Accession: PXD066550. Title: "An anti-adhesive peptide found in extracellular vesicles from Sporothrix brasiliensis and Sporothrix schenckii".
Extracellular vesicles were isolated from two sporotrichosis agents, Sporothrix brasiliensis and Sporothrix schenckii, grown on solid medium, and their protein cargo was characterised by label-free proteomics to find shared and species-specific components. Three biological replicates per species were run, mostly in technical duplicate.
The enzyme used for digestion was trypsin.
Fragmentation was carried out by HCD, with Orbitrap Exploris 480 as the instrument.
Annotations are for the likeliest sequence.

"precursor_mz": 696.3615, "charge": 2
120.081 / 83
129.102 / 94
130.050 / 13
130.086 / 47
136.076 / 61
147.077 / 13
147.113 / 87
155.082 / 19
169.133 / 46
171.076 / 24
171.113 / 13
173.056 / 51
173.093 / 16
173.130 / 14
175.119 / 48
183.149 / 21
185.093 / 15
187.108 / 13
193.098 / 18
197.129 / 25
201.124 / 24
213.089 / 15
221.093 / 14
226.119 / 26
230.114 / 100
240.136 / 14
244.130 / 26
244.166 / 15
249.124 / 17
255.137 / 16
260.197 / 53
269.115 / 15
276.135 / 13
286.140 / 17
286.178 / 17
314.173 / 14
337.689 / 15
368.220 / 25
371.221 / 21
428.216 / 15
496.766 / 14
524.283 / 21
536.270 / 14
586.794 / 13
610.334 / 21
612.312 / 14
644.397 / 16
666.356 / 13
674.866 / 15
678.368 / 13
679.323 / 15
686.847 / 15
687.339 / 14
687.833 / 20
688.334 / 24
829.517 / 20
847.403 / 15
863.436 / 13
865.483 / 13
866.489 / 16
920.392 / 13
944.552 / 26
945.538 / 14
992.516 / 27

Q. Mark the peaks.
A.
120.081: imm F
129.102: y1-H2O
130.086: y1-NH3
147.113: y1
173.056: b1
260.197: y2
610.334: y11++
644.397: y6
829.517: y8
944.552: y9

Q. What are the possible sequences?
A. [Carbamyl]-EFQDGKGDVILK
Probability: 90%
Also possible: n/a

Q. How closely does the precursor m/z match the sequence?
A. Calculation gives m/z 696.3619, hence an error of -0.6 ppm.

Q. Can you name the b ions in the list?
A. b1.

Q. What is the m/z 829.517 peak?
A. m/z 829.517 is assigned as y8, that is, the last 8 residues (GKGDVILK), charge 1+.

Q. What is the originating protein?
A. Translation initiation factor 1A (TIF11, A0ABP0CZA1, Sporothrix eucalyptigena), residues 85 to 96; it is shared, with other genes numbering 1.